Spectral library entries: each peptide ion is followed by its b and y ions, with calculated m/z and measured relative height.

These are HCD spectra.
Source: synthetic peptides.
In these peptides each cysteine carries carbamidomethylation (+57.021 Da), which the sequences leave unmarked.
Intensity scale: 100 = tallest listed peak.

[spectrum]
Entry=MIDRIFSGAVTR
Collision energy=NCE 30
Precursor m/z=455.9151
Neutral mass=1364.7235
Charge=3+
Ion m/z	INTENSITY	assignment
175.119	13	y1
245.132	2	b2
258.634	1	b4^2
276.167	8	y2
375.235	9	y3
446.272	7	y4
503.294	19	y5
503.793	27	y9^2
516.260	9	b4
561.307	89	y10^2
590.326	26	y6
617.849	100	y11^2
629.344	9	b5
737.394	8	y7
776.412	6	b6
850.478	5	y8

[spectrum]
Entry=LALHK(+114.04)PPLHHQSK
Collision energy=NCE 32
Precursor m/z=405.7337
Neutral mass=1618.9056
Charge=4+
Ion m/z	INTENSITY	assignment
147.113	20	y1
185.128	20	b2
234.145	15	y2
250.135	13	y4^2
318.664	19	y5^2
339.208	10	b5^2
362.203	15	y3
423.733	28	y7^2
435.271	5	b4
436.261	9	b7^2
441.574	100	y10^3
472.259	85	y8^2
479.269	23	y11^3
499.262	51	y4
502.948	31	y12^3
593.328	42	y9^2
636.321	39	y5
661.857	24	y10^2
677.409	3	b5
749.405	11	y6
846.458	33	y7
871.515	3	b7
943.511	62	y8

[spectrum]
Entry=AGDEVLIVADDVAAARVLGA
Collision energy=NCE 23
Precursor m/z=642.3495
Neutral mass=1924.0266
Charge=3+
Ion m/z	INTENSITY	assignment
147.076	47	y2
260.160	12	y3
329.206	9	y7^2
364.724	18	y8^2
373.135	10	b4
472.204	27	b5
515.330	20	y5
585.288	51	b6
586.367	43	y6
614.338	22	y13^2
657.404	74	y7
670.880	9	y14^2
698.372	66	b7
727.422	9	y15^2
728.441	100	y8
783.910	41	b16^2
797.440	43	b8
827.510	7	y9
833.444	38	b17^2
868.477	19	b9
889.986	13	b18^2
1098.531	43	b11
1197.600	11	b12

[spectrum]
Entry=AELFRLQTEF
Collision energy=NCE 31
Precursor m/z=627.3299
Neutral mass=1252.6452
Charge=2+
Ion m/z	INTENSITY	assignment
166.086	62	y1
201.087	100	b2
295.129	7	y2
314.171	23	b3
396.177	13	y3
429.745	5	b7^2
480.269	7	b8^2
524.235	2	y4
527.290	4	y8^2
617.341	20	b5
730.425	18	b6
793.420	20	y6
858.483	65	b7
940.489	47	y7
959.531	35	b8
1053.573	57	y8
1088.573	51	b9

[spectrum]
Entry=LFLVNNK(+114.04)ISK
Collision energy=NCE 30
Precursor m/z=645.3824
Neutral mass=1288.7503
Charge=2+
Ion m/z	INTENSITY	assignment
147.113	7	y1
234.145	17	y2
261.160	100	b2
347.229	6	y3
374.244	35	b3
409.230	3	y6^2
458.764	6	y7^2
473.312	3	b4
515.306	21	y8^2
588.840	13	y9^2
589.367	10	y4
703.410	15	y5
817.453	80	y6
916.521	71	y7
943.536	3	b7
1029.605	71	y8
1056.620	1	b8
1176.674	7	y9

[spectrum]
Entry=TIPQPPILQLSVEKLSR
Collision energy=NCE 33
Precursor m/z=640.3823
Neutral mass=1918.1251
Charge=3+
Ion m/z	INTENSITY	assignment
175.119	4	y1
215.139	4	b2
375.235	2	y3
409.740	1	y7^2
503.330	3	y4
586.854	3	y10^2
632.373	4	y5
643.396	1	y11^2
691.922	11	y12^2
731.441	4	y6
740.448	100	y13^2
818.473	7	y7
853.004	1	y15^2
931.557	4	y8
1059.616	4	y9
1172.700	3	y10
1382.837	1	y12
1479.889	2	y13

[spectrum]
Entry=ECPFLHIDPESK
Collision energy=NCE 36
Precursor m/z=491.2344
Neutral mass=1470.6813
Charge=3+
Ion m/z	INTENSITY	assignment
147.113	14	y1
234.145	64	y2
290.081	8	b2
363.187	7	y3
413.209	22	y7^2
460.240	100	y4
469.751	6	y8^2
543.285	5	y9^2
575.267	19	y5
591.811	6	y10^2
688.351	18	y6
825.410	20	y7
938.494	11	y8
1085.563	4	y9

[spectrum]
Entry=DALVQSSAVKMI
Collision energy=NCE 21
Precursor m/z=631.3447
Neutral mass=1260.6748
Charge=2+
Ion m/z	INTENSITY	assignment
132.102	87	y1
187.071	27	b2
263.142	40	y2
300.155	73	b3
391.237	60	y3
399.224	60	b4
432.236	7	y8^2
481.771	10	y9^2
490.306	13	y4
500.277	67	b10^2
538.313	10	y10^2
565.797	100	b11^2
614.314	20	b6
648.375	23	y6
735.407	43	y7
772.384	13	b8
863.466	77	y8
871.452	67	b9
962.534	33	y9
999.547	23	b10
1130.587	73	b11

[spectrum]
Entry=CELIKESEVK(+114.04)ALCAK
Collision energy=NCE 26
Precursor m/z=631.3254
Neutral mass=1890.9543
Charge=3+
Ion m/z	INTENSITY	assignment
147.113	21	y1
218.150	13	y2
290.081	69	b2
378.181	34	y3
402.723	40	y6^2
403.165	49	b3
452.258	43	y7^2
491.265	34	y4
495.234	14	b8^2
516.249	18	b4
544.768	14	b9^2
560.295	7	y9^2
562.302	96	y5
665.837	28	b10^2
688.864	62	y11^2
701.356	16	b11^2
745.406	71	y12^2
757.898	10	b12^2
773.386	12	b6
801.948	100	y13^2
804.440	58	y6
837.913	6	b13^2
860.418	11	b7
866.469	22	y14^2
873.432	7	b14^2
903.508	12	y7
989.461	34	b8
1088.529	31	b9
1248.625	9	y10

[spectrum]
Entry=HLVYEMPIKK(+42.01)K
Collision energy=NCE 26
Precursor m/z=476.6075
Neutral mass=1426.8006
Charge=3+
Ion m/z	INTENSITY	assignment
147.113	5	y1
251.150	42	b2
317.218	15	y2
321.666	3	b5^2
328.229	77	y5^2
350.219	19	b3
393.749	41	y6^2
435.713	1	b7^2
445.313	24	y3
458.270	5	y7^2
513.282	31	b4
539.802	18	y8^2
558.397	16	y4
589.336	39	y9^2
642.325	95	b5
645.878	27	y10^2
655.450	100	y5
773.365	27	b6
786.491	8	y6
915.533	9	y7
1078.597	5	y8

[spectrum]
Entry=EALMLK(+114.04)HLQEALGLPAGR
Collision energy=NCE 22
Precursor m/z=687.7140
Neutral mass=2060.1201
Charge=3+
Ion m/z	INTENSITY	assignment
200.619	2	y4^2
201.087	10	b2
314.171	13	b3
400.230	54	y4
445.212	6	b4
506.283	3	y10^2
513.314	14	y5
525.792	2	b8^2
558.296	5	b5
562.825	2	y11^2
570.336	100	y6
589.821	15	b9^2
631.354	12	y12^2
654.342	19	b10^2
683.420	31	y7
689.861	33	b11^2
746.403	65	b12^2
752.423	20	y13^2
754.457	17	y8
774.914	15	b13^2
800.433	3	b6
808.965	22	y14^2
831.456	26	b14^2
874.485	22	y15^2
883.500	12	y9
931.027	9	y16^2
1011.558	2	y10
1050.576	2	b8
1178.635	3	b9

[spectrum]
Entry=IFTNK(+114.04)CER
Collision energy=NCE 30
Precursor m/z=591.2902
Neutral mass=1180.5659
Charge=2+
Ion m/z	INTENSITY	assignment
175.119	6	y1
261.160	22	b2
304.162	4	y2
353.669	1	y4^2
362.207	4	b3
410.690	5	y5^2
461.214	21	y6^2
464.192	12	y3
534.748	30	y7^2
706.330	14	y4
718.388	2	b5
820.373	27	y5
921.421	100	y6
1068.489	21	y7